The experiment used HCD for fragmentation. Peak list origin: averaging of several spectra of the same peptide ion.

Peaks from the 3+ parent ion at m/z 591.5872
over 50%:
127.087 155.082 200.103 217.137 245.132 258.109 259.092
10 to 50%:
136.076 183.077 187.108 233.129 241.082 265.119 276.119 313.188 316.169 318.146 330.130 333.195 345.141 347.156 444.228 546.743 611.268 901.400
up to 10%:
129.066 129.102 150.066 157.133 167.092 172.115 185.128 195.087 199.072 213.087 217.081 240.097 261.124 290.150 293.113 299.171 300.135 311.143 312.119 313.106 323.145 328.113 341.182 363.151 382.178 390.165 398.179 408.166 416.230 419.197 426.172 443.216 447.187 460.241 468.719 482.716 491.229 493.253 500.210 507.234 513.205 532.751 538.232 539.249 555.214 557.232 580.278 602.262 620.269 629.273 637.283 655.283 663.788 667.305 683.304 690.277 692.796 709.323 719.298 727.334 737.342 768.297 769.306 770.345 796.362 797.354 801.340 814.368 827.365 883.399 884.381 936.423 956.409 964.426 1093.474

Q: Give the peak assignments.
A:
- y3+, 363.151
- y4+, 500.210
- y5+, 557.232
- y7+, 727.334
- y8+, 814.368
- y9+, 901.400
- y13++, 620.269
- y14++, 663.788
- b2+, 155.082
- b3+, 318.146
- b4+, 447.187
- y2-H2O+, 217.081
- y3-H2O+, 345.141
- y7-H2O+, 709.323
- y8-H2O+, 796.362
- y9-NH3+, 884.381
- y13-H2O++, 611.268
- y15-H2O++, 719.298
- b3-H2O+, 300.135
- a2+, 127.087
- a3+, 290.150
- a4+, 419.197
- GHQ internal, 323.145
- PYE internal, 390.165
- immonium Y, 136.076
- y8-H2O+ M+1, 797.354

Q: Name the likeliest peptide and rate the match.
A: GPYESGSGHSSGLGHQES
Posterior probability: 99%
Other contenders: none

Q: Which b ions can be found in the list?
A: b2, b3 and b4.